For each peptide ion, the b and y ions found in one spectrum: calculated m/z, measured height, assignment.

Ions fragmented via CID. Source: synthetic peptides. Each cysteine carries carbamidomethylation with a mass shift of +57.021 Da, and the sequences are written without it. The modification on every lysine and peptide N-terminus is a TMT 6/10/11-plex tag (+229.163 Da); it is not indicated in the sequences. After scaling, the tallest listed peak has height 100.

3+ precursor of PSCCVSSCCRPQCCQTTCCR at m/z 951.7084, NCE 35
[327.223, 3] [b1]
[335.150, 9] [y2]
[413.171, 3] [y6(2+)]
[414.255, 6] [b2]
[493.186, 3] [y7(2+)]
[495.180, 17] [y3]
[574.286, 14] [b3]
[596.228, 14] [y4]
[637.231, 6] [y9(2+)]
[685.757, 23] [y10(2+)]
[697.276, 23] [y5]
[734.316, 29] [b4]
[742.309, 60] [b10(2+)]
[763.808, 14] [y11(2+)]
[790.836, 11] [b11(2+)]
[825.334, 14] [y6]
[833.385, 43] [b5]
[843.823, 29] [y12(2+)]
[854.865, 34] [b12(2+)]
[920.417, 69] [b6]
[923.838, 69] [y13(2+)]
[934.880, 100] [b13(2+)]
[967.354, 17] [y14(2+)]
[985.365, 20] [y7]
[1007.449, 14] [b7]
[1010.870, 37] [y15(2+)]
[1014.896, 26] [b14(2+)]
[1060.405, 31] [y16(2+)]
[1078.925, 29] [b15(2+)]
[1129.449, 54] [b16(2+)]
[1140.420, 31] [y17(2+)]
[1145.396, 23] [y8]
[1167.479, 23] [b8]
[1179.973, 31] [b17(2+)]
[1220.435, 49] [y18(2+)]
[1259.988, 23] [b18(2+)]
[1263.951, 34] [y19(2+)]
[1273.454, 9] [y9]
[1327.510, 20] [b9]
[1340.003, 57] [b19(2+)]
[1370.507, 69] [y10]
[1483.611, 6] [b10]
[1526.608, 3] [y11]

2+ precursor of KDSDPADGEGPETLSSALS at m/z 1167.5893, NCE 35
[587.428, 4] [b1]
[678.367, 1] [y7]
[687.351, 4] [b9(2+)]
[702.455, 18] [b2]
[715.862, 2] [b10(2+)]
[764.388, 1] [b11(2+)]
[789.487, 2] [b3]
[807.409, 2] [y8]
[828.909, 9] [b12(2+)]
[879.433, 9] [b13(2+)]
[904.462, 100] [y9]
[935.975, 14] [b14(2+)]
[961.484, 5] [y10]
[979.491, 10] [b15(2+)]
[1023.007, 7] [b16(2+)]
[1058.526, 24] [b17(2+)]
[1072.604, 6] [b6]
[1090.526, 1] [y11]
[1115.068, 27] [b18(2+)]
[1147.548, 7] [y12]
[1187.631, 85] [b7]
[1244.652, 3] [b8]
[1373.695, 17] [b9]
[1430.665, 31] [y15]
[1527.769, 1] [b11]
[1632.724, 2] [y17]
[1656.812, 3] [b12]
[1757.859, 1] [b13]
[1870.943, 1] [b14]

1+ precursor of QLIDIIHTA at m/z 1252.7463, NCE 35
[358.229, 2] [b1]
[471.313, 5] [b2]
[584.397, 10] [b3]
[669.357, 1] [y6]
[699.424, 68] [b4]
[782.441, 1] [y7]
[812.508, 63] [b5]
[895.525, 3] [y8]
[925.592, 100] [b6]
[1062.651, 48] [b7]
[1163.699, 43] [b8]